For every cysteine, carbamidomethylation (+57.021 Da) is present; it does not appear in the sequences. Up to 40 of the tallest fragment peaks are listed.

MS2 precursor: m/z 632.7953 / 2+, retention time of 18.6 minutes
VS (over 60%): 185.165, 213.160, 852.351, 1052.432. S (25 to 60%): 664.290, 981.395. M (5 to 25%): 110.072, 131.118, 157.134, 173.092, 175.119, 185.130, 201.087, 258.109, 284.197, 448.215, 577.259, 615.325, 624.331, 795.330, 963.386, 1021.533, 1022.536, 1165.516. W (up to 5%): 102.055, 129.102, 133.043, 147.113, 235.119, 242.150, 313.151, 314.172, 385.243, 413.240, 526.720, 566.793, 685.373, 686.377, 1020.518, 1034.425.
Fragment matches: 102.055 Imm-E, 157.134 int LA-CO, 173.092 int AE-CO, 175.119 y1, 185.130 int LA, 185.165 a2, 201.087 int AE, 213.160 b2, 258.109 int AEG, 284.197 b3, 314.172 int LAE, 385.243 a4, 413.240 b4, 448.215 y4, 526.720 y10++, 577.259 y5, 664.290 y6, 795.330 y7, 852.351 y8, 963.386 y9-H2O, 981.395 y9, 1034.425 y10-H2O, 1052.432 y10, 1165.516 y11
ID: VLAEGMSEGSER
Probability correct: 99%
Mods: none
Mass error: -0.4 ppm
Matched intensity: 90%
Bonds covered: 9 of 11
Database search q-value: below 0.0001
From protein: FAD-dependent oxidoreductase (GPY51_15600, A0A6L9JLU4)
Position in protein: 383-394
Protein's organism: Photorhabdus laumondii

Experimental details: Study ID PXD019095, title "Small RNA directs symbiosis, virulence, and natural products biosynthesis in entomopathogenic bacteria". Sample origin: Photorhabdus laumondii. enzyme=trypsin. Source instrument: Q Exactive.